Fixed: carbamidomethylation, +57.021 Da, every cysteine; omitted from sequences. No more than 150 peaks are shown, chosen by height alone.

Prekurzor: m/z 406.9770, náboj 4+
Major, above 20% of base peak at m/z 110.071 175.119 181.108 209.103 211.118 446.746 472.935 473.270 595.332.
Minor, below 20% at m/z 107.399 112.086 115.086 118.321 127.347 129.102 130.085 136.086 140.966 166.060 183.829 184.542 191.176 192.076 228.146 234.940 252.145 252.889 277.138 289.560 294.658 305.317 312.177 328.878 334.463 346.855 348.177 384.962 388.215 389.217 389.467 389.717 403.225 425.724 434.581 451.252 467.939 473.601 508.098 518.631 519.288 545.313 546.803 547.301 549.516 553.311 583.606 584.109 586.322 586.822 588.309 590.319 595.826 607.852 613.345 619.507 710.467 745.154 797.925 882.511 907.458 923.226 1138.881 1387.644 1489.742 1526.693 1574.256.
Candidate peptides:
- AHARPSLSTVHRHR | 99%
Modified residues: none
Molecular formula: C68H113N29O18
Monoisotopic mass: 1623.8818 Da
Intensity explained: 55%
Cleavages seen: 8 of 13
Observed mass: 1623.879 Da
Residues the ladder does not order: A3-R4, S6-L7, T9-R12
Assignments:
mz,ion
110.071,imm(H)
112.086,imm(R-NH3)
175.119,y1+
181.108,a2+
209.103,b2+
228.146,AR internal
252.145,a3+
294.658,y4-NH3++
312.177,y2+
389.217,y13++++
389.467,y13++++ isotope
389.717,y13++++ 2nd isotope
403.225,y6++
446.746,y7++
451.252,y3-NH3+
472.935,y12+++
473.270,y12+++ isotope
473.601,y12+++ 2nd isotope
546.803,y9++
547.301,y9++ isotope
586.322,y10-H2O++
586.822,y10-H2O++ isotope
588.309,y4-NH3+
595.332,y10++

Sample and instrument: Conditions of this sample: run type: standard. Method used for fragmentation: HCD. Material: synthetic peptides.